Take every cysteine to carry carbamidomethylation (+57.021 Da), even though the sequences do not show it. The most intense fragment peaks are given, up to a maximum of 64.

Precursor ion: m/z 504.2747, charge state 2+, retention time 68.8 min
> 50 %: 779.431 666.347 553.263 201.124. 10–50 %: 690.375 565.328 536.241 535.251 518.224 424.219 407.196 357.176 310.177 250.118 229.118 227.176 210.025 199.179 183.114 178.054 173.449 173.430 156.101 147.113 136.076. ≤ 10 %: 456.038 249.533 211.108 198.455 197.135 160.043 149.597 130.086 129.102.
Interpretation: EVLLENYK, 99%
PTMs: none
Precursor mass error: +1.3 ppm
Intensity explained: 69%
Cleavages seen: 6 of 7
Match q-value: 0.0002
Annotated peaks:
ion	m/z
y1-H2O	129.102
y1-NH3	130.086
imm(Y)	136.076
y1	147.113
int. LL-CO	199.179
a2	201.124
b2-H2O	211.108
int. LL	227.176
b2	229.118
y2	310.177
int. LEN	357.176
y3-NH3	407.196
y3	424.219
y4-H2O	535.251
y4-NH3	536.241
y4	553.263
y5	666.347
y6	779.431

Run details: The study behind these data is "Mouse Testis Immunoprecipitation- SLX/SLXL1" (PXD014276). Material from Mus musculus was analysed. Immunoprecipitation of SLX/SLXL1 from mouse testis lysate followed by mass spectrometry. Testes from wild type, Slx knockout, Slxl1 knockout and double knockout males were compared to identify interacting proteins. The proteins were cleaved with trypsin. Ion dissociation was performed by HCD.